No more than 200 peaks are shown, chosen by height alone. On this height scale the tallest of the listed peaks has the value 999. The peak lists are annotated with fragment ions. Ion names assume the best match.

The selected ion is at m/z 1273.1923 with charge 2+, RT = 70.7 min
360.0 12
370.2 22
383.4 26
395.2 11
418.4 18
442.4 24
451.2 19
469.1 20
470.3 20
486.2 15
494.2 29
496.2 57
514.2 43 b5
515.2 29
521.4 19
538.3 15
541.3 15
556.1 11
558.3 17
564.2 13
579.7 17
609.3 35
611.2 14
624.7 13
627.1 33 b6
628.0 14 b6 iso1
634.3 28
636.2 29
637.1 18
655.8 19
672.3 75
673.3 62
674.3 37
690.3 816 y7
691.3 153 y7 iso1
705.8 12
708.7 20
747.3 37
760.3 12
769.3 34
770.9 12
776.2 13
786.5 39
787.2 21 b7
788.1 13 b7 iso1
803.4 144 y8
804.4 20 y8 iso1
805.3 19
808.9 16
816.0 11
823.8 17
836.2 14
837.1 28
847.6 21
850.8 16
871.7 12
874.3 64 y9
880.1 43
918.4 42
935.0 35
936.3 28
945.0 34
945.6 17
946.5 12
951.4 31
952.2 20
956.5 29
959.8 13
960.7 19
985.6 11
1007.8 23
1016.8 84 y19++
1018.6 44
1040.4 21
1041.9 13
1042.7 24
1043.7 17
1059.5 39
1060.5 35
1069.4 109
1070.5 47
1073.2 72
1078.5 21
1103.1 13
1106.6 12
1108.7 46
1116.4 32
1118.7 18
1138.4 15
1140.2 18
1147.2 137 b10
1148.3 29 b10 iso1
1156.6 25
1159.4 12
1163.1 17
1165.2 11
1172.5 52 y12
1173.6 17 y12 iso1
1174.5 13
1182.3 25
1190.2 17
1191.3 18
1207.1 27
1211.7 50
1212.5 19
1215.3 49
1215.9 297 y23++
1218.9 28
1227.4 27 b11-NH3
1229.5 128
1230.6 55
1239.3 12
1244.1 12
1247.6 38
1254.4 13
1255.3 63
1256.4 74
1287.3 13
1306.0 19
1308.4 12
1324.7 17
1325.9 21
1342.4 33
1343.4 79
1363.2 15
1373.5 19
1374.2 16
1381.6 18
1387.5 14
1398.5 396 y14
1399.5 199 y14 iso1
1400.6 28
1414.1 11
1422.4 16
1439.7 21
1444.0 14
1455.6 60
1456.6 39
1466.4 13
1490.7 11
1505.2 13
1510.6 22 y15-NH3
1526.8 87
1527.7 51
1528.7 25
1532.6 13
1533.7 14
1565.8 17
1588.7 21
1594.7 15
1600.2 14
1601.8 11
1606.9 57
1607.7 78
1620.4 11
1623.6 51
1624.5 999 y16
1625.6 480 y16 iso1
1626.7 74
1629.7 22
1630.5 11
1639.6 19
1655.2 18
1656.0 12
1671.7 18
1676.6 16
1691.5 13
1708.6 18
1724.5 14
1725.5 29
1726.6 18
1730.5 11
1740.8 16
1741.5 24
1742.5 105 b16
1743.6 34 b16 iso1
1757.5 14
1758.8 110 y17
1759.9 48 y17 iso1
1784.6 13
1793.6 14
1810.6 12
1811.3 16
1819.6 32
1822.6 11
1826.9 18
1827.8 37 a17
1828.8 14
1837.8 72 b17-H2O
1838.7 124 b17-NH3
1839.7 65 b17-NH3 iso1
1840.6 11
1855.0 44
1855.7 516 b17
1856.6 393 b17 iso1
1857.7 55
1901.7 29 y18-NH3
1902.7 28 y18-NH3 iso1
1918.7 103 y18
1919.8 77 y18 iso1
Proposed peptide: DTIALLC[+57.0215]K[+6.0201]PEPELNAAIPSANPAK[+6.0201]
Assignment confidence: 99%
Mods: carbamidomethylation on C7, a heavy SILAC label on K8 and a heavy SILAC label on K24
Intensity explained: 57%
Bonds covered: 10 of 23
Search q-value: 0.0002

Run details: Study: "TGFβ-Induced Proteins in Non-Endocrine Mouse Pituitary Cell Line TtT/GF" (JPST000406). The sample comes from Mus musculus. The sample: strain: TtT/GF; material: cultured cells; silac mix: vehicle (light) and SB431542 TGFβ receptor I inhibitor (heavy); fraction: fraction 4. Proteins were proteolysed with trypsin. The mass spectrometer used for acquisition was LTQ Orbitrap. Low-resolution MS/MS; allow 0.5 m/z on fragment masses.